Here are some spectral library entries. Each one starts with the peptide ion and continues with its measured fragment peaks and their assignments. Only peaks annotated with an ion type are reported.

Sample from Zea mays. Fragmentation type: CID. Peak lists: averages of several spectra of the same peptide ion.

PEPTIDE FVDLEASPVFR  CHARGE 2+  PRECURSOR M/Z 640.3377
219.1454 / 265 a2
247.1392 / 127 b2
322.1814 / 35 y2
358.1553 / 85 internal DLE
362.1650 / 488 b3
429.1908 / 48 internal DLEA
447.2537 / 104 a4
475.2470 / 91 b4
501.2737 / 70 y4-NH3
518.3006 / 298 y4
576.2932 / 51 a5
604.2882 / 101 b5
605.3330 / 437 y5
675.3246 / 60 b6
676.3694 / 906 y6
787.3983 / 73 y7-H2O
805.4095 / 859 y7
918.4927 / 387 y8
1015.5063 / 69 y9-H2O
1033.5199 / 999 y9
1132.5878 / 73 y10
Estimated confidence: very strong, 99%